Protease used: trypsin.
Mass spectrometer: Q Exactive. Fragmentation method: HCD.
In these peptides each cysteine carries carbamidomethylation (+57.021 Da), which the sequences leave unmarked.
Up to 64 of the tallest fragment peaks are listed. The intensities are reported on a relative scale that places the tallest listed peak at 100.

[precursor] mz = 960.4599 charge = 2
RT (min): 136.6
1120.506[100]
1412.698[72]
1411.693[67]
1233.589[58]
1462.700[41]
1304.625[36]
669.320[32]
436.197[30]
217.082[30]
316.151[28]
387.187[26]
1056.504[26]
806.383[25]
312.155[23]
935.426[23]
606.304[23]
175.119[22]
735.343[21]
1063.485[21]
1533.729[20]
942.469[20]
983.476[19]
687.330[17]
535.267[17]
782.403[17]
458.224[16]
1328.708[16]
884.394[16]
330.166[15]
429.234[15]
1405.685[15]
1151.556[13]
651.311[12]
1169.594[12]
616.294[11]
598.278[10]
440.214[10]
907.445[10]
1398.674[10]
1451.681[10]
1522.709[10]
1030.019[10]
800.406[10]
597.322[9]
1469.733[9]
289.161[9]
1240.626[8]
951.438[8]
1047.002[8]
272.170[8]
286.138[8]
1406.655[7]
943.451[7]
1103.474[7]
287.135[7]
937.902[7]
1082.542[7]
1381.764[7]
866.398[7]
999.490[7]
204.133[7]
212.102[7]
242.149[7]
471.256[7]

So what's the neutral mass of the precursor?
(m/z − 1.00728) × 2 = 1918.905 Da.

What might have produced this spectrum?
1. SEVAAGTALGQEAEAVM[Oxidation]NR, 99%

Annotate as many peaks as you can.
y1 +R	175.119
y2 +N	289.161
y3 +M[Oxidation]	436.197
y4 +V	535.267
y5 +A	606.304
y6 +E	735.343
y7 +A	806.383
y8 +E	935.426
y9 +Q	1063.485
y10 +G	1120.506
y11 +L	1233.589
y12 +A	1304.625
y13 +T	1405.685
y14 +G	1462.700
y15 +A	1533.729
b2 +SE	217.082
b3 +V	316.151
b4 +A	387.187
b5 +A	458.224
b7 +GT	616.294
b8 +A	687.330
y9-CH4SO	999.490
y10-CH4SO	1056.504
y10-NH3	1103.474
y11-CH4SO	1169.594
y12-CH4SO	1240.626
y15-CH4SO	1469.733
b5-H2O	440.214
b7-H2O	598.278
b8-H2O	669.320
b9-H2O	782.403
VAA internal	242.149